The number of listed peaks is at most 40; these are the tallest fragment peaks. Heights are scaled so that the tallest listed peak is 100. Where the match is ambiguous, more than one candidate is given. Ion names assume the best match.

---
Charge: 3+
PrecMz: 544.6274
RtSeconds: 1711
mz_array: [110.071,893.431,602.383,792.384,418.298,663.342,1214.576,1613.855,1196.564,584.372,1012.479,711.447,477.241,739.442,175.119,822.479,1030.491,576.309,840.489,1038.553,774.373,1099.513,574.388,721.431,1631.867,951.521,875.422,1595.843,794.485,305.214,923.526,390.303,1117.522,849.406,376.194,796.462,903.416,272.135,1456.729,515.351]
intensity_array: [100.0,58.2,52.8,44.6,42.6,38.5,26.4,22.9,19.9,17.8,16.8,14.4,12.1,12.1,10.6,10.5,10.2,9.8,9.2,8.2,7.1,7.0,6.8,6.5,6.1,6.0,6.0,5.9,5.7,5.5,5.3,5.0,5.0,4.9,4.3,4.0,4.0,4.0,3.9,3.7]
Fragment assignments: y_1 (175.119); y_3 (376.194); y_4 (477.241); y_5 (576.309); y_6 (663.342); y_7 (792.384); y_8 (893.431); y_9 (1030.491); y_10 (1117.522); y_11 (1214.576); b_1 (418.298); b_2 (515.351); b_3 (602.383); b_4 (739.442); b_5 (840.489); y_2-NH3 (272.135); y_7-H2O (774.373); y_8-H2O (875.422); y_9-H2O (1012.479); y_10-H2O (1099.513); y_11-H2O (1196.564); b_3-H2O (584.372); b_4-H2O (721.431); b_5-H2O (822.479); b_6-H2O (951.521); b_7-H2O (1038.553); a_1 (390.303); a_3 (574.388); a_4 (711.447); prec (1631.867); Imm-H (110.071); intact tag (305.214)
ID: (tmtpro)-LPSHTESVTSNR (almost certain)
Calculated mass: 1630.8599 Da
Precursor error: +0.3 ppm
Backbone bonds with an ion: 10 of 11
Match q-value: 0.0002
Source protein: AP2-associated protein kinase 1 (Aak1, P0C1X8)
Position in protein: 845-856
Taxon: Rattus norvegicus
Observed mass: 1630.860 Da
Order not shown by the fragments: S10-N11

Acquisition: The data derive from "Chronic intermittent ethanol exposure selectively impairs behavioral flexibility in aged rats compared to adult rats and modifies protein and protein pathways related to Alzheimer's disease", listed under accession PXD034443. Material from Rattus norvegicus was analysed. Recorded for this sample: material: hippocampus; time: aged (70 weeks old at start); tmt mix: ethanol gavage and water gavage rats; fraction: 23. Proteins were cut into peptides with trypsin. The mass spectrometer used for acquisition was Q Exactive HF.